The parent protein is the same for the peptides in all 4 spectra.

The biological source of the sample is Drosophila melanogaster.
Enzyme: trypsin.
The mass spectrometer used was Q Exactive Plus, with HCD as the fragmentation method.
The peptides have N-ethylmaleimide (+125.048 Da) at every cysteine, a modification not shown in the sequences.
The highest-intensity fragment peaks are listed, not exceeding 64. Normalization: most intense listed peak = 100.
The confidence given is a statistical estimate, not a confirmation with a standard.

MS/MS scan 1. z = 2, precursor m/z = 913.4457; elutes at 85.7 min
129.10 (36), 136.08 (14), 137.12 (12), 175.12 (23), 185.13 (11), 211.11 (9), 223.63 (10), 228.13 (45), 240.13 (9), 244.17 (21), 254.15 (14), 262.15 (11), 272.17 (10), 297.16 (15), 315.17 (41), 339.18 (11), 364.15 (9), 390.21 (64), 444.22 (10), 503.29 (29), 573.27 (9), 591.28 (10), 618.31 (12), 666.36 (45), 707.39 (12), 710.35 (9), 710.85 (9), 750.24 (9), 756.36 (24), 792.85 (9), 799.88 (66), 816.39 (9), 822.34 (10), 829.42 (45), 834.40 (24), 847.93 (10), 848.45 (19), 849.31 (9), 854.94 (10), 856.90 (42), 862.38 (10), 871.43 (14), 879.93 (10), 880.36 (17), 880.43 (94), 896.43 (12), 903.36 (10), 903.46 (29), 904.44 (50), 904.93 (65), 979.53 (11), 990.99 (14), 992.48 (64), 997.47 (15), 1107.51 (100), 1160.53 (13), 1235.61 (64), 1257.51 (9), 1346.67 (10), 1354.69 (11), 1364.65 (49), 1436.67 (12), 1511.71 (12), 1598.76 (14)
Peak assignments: 175.12 is y1 +R | 262.15 is y2 +S | 390.21 is y4 +GA | 503.29 is y5 +I | 666.36 is y6 +Y | 829.42 is y7 +Y | 992.48 is y8 +Y | 1107.51 is y9 +D | 1235.61 is y10 +K | 618.31 is y10 2+ | 1364.65 is y11 +E | 1511.71 is y12 +F | 756.36 is y12 2+ | 1598.76 is y13 +S | 799.88 is y13 2+ | 856.90 is y14 2+ +N | 228.13 is b2 +LN | 315.17 is b3 +S | 591.28 is b5 +FE | 834.40 is b7 +KD | 997.47 is b8 +Y | 1160.53 is b9 +Y | 1436.67 is b11 +YI | 211.11 is b2-NH3 | 297.16 is b3-H2O | 444.22 is b4-H2O | 573.27 is b5-H2O | 816.39 is b7-H2O | 904.44 is prec-H2O 2+ | 904.93 is prec-NH3 2+ | 364.15 is internal SFE | 136.08 is imm. Y
ID: LNSFEKDYYYIGASR, almost certain

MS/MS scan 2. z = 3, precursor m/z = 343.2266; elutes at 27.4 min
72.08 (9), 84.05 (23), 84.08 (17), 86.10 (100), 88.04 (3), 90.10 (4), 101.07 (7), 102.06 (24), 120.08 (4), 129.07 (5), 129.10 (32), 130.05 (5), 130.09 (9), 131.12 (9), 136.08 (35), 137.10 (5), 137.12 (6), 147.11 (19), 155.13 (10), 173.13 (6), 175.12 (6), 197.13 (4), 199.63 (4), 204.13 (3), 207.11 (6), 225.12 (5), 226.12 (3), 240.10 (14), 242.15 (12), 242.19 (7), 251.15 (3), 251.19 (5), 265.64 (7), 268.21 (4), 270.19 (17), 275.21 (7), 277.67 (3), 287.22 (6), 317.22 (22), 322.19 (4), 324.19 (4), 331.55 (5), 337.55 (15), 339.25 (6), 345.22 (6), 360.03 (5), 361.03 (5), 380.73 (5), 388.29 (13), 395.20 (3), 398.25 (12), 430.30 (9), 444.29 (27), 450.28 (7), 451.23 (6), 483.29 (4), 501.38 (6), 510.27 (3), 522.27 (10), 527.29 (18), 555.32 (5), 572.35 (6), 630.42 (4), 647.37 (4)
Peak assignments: 147.11 is y1 +K | 275.21 is y2 +K | 388.29 is y3 +L | 501.38 is y4 +L | 251.19 is y4 2+ | 630.42 is y5 +E | 270.19 is b2 +RL | 398.25 is b3 +Q | 199.63 is b3 2+ | 527.29 is b4 +E | 129.10 is y1-H2O | 130.09 is y1-NH3 | 510.27 is b4-NH3 | 337.55 is prec-NH3 3+ | 84.05 is imm. E-H2O | 84.08 is imm. K-NH3 | 86.10 is imm. L/I | 101.07 is imm. Q | 102.06 is imm. E
ID: RLQELLKK, almost certain

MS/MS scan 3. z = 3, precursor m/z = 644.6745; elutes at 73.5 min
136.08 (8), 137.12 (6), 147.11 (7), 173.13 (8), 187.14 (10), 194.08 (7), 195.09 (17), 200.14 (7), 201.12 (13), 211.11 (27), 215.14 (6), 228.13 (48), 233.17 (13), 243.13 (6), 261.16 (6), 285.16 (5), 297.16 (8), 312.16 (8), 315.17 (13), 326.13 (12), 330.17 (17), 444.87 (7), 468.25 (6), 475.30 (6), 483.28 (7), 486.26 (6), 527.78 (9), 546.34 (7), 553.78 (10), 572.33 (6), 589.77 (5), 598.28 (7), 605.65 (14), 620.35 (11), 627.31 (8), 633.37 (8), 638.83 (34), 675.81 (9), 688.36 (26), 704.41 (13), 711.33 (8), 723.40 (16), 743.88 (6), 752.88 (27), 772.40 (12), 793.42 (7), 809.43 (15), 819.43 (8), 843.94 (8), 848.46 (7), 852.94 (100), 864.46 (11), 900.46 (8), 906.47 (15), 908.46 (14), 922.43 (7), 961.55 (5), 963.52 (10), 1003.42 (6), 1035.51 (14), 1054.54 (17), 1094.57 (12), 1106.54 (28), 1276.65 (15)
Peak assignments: 147.11 is y1 +K | 475.30 is y4 +ATR | 546.34 is y5 +A | 633.37 is y6 +S | 704.41 is y7 +A | 819.43 is y8 +D | 906.47 is y9 +S | 1035.51 is y10 +E | 1106.54 is y11 +A | 553.78 is y11 2+ | 1276.65 is y13 +GI | 638.83 is y13 2+ | 688.36 is y14 2+ +V | 752.88 is y15 2+ +E | 809.43 is y16 2+ +L | 852.94 is y17 2+ +S | 228.13 is b2 +VQ | 315.17 is b3 +S | 743.88 is y15-H2O 2+ | 843.94 is y17-H2O 2+ | 908.46 is y18-NH3 2+ | 211.11 is b2-NH3 | 297.16 is b3-H2O | 200.14 is a2 | 173.13 is internal SL-CO | 201.12 is internal SL | 215.14 is internal LE-CO | 243.13 is internal LE | 312.16 is internal SLE-H2O | 330.17 is internal SLE
ID: VQSLEVGIAESDASAATRK, almost certain

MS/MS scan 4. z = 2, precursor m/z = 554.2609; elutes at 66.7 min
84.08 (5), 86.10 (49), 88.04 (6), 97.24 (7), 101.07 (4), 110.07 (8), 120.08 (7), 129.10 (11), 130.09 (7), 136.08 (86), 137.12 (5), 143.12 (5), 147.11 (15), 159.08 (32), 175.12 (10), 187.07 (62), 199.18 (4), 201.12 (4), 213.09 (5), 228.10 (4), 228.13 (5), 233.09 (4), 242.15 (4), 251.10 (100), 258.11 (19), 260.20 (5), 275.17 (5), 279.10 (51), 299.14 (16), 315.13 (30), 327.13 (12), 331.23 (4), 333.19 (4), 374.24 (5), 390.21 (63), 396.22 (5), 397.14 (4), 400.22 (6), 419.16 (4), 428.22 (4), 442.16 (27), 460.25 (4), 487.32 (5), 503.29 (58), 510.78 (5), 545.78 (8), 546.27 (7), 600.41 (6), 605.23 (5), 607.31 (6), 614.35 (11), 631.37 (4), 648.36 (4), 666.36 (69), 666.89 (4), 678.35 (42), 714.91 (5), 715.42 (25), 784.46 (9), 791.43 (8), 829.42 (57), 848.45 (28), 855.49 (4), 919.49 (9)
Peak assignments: 175.12 is y1 +R | 333.19 is y3 +AS | 390.21 is y4 +G | 503.29 is y5 +I | 666.36 is y6 +Y | 829.42 is y7 +Y | 279.10 is b2 +DY | 442.16 is b3 +Y | 605.23 is b4 +Y | 88.04 is a1 | 251.10 is a2 | 159.08 is internal AS | 242.15 is internal IGA | 299.14 is internal YY-CO | 327.13 is internal YY | 86.10 is imm. L/I | 136.08 is imm. Y
ID: DYYYIGASR, almost certain
Likely co-fragmented peptide: DAAGIAM[+15.9949]EAIK/2 at m/z 553.28, with 147.11 is y1 | 187.07 is b2 | 258.11 is b3 | 260.20 is y2 | 315.13 is b4 | 331.23 is y3 | 428.22 is b5 | 607.31 is y5 | 678.35 is y6 | 791.43 is y7 | 848.45 is y8 | 919.49 is y9

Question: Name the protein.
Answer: Dolichyl-diphosphooligosaccharide--protein glycosyltransferase subunit 2 (OstDelta, Q7K110).

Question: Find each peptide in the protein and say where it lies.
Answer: LNSFEKDYYYIGASR (83-97), DYYYIGASR (89-97), RLQELLKK (152-159), VQSLEVGIAESDASAATRK (377-395).

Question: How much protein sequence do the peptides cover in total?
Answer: Coverage = 42/634 residues = 7%.